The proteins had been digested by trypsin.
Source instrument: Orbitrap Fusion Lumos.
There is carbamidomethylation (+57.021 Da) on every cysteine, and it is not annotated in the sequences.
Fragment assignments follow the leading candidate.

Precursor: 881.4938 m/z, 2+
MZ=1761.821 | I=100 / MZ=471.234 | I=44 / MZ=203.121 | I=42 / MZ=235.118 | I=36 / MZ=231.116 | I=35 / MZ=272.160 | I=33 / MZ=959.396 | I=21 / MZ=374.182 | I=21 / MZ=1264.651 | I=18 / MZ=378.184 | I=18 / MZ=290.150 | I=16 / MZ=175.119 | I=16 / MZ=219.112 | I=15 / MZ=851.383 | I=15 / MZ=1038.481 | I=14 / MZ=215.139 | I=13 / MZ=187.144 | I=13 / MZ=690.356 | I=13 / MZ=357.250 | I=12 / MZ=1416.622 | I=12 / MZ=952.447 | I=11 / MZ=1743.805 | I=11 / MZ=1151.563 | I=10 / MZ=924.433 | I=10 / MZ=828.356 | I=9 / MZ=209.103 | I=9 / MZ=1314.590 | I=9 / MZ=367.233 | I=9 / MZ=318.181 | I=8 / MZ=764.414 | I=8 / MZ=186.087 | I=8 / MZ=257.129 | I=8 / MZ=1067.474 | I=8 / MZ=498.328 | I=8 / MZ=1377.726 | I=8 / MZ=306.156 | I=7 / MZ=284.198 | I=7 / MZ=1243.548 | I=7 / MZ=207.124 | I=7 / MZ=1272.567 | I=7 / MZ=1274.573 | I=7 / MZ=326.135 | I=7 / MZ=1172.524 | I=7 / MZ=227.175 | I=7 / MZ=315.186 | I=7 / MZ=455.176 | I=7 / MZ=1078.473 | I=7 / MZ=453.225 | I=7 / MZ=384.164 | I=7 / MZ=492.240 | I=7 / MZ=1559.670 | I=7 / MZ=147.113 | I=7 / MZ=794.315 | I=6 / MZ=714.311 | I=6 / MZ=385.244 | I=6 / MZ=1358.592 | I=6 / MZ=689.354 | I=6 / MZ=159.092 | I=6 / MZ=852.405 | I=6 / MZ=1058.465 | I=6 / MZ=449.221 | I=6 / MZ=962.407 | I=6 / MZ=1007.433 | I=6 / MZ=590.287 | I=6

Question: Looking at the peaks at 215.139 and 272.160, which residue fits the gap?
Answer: Spacing 57.021 -> glycine (G), residue mass 57.021.

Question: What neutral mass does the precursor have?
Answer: In daltons, 1760.973, from (m/z − 1.00728) × 2.

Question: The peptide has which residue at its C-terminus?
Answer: Lysine, symbol K.

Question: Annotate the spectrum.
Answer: 147.11 y1 | 764.41 y8 | 1038.48 y10 | 1151.56 y11 | 1264.65 y12 | 1377.73 y13 | 215.14 b2 | 272.16 b3 | 385.24 b4 | 498.33 b5 | 367.23 b4-H2O | 187.14 a2 | 357.25 a4

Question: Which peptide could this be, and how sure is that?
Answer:
* TLGLILINCTGSATTVK (prob. 0.99)